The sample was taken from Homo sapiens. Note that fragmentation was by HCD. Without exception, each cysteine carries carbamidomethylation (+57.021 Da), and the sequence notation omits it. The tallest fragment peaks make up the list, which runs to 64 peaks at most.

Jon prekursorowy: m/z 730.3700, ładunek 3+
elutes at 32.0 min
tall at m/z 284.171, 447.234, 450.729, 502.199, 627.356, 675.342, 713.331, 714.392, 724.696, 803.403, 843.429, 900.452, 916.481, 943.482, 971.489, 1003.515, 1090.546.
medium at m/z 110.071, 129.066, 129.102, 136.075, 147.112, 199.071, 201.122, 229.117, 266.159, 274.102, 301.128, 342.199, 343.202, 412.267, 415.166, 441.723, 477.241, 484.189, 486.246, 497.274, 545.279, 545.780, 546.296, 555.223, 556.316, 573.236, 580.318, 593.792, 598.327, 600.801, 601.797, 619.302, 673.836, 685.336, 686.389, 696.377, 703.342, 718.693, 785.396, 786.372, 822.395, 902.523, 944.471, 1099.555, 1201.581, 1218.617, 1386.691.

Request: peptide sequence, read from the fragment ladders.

For precursor m/z 730.3700 and charge 3+: neutral mass 2188.088 Da.

y ladder from the C-terminus, baseline water + proton = 19.018:
y1 147.112: +128.094 = K
y2 284.171: +137.059 = H
y3 447.234: +163.063 = Y
y4 546.296: +99.062 = V
y5 675.342: +129.046 = E
y6 803.403: +128.061 = Q
y7 916.481: +113.078 = L/I
y8 1003.515: +87.034 = S
y9 1090.546: +87.031 = S
y10 1218.617: +128.071 = Q
From the last y ion up to MH+: 970.48 = a gap of unknown composition

Starting from a proton (1.007), the b series reads from the N-terminus:
b ion 412.267: +411.260 = a gap of unknown composition
b ion 556.316: +144.049 = possibly G + S (order not shown)
b ion 627.356: +71.040 = A
b ion 714.392: +87.036 = S
b ion 843.429: +129.037 = E
b ion 900.452: +57.023 = G
b ion 971.489: +71.037 = A
b ion 1099.555: +128.066 = Q
b ion 1386.691: +287.136 = possibly M + R, or T + W (order not shown)

Combined: (411.260 Da)(144.049 Da)ASEGAQSSLQEVYHK. These steps give only the mass of each gap. Any L could be I.

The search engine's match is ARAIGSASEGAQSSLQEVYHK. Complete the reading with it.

ARAI weighs 411.259, for the gap of 411.260.
GS weighs 144.053, for the gap of 144.049.
Total: 2188.087 Da calculated, 2188.088 Da from the precursor.

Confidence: 0.99
Interpreted peaks: y9 (1090.546), b11 (971.489), b10 (900.452), y8 (1003.515), y6 (803.403), y3 (447.234), b9 (843.429), b7 (627.356), y5 (675.342), b10++ (450.729), y2 (284.171), b8 (714.392), y7 (916.481), p-NH3+++ (724.696), b12 (1099.555), y4 (546.296), y10-NH3 (1201.581), y6-NH3 (786.372), b10-H2O++ (441.723), EV internal (229.117), b8-H2O (696.377), YH internal (301.128), y9++ (545.780), y1 (147.112), y1-H2O (129.102), b11++ (486.246), y10 (1218.617), b15 (1386.691), y2-H2O (266.159), b6 (556.316), b4 (412.267), SL internal (201.122), imm(Y) (136.075), b11-H2O++ (477.241), GA internal (129.066), y10-H2O++ (600.801), b17++ (822.395), b19-H2O++ (944.471), a8 (686.389), imm(H) (110.071), b13++ (593.792), SEG internal (274.102), y6-H2O (785.396), b15-NH3++ (685.336), y12++ (673.836)